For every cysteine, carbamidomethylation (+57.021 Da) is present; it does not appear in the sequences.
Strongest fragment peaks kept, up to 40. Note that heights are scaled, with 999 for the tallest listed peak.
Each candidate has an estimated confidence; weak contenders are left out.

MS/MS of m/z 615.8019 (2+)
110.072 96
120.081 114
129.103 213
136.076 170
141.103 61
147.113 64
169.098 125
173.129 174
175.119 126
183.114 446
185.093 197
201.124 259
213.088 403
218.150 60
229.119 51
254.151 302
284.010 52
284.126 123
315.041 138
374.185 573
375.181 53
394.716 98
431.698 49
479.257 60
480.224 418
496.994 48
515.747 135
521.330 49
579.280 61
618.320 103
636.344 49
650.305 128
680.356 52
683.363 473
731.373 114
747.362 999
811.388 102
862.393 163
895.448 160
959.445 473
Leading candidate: LSAPDPAWM(+15.99)AR 0.99
Mods: oxidation on M9
Precursor error: +2.4 ppm
Measured neutral mass: 1229.589 Da
Stretches of unproven order: L1-S2, W8-A10
Ions assigned: {"internal AP-CO": 141.10, "internal AP": 169.10, "a2": 173.13, "y1": 175.12, "b2-H2O": 183.11, "internal PD-CO": 185.09, "b2": 201.12, "internal PD": 213.09, "b3-H2O": 254.15, "internal APD": 284.13, "y6^2+": 374.19, "y3-H2O": 375.18, "y7^2+": 431.70, "y8^2+": 480.22, "y9^2+": 515.75, "y4": 579.28, "y5": 650.31, "y6-CH4SO": 683.36, "y6": 747.36, "y7": 862.39, "y8-CH4SO": 895.45, "y8": 959.45}

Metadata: The sample material stems from Homo sapiens. Proteolysis was carried out with trypsin. Method used for fragmentation: HCD.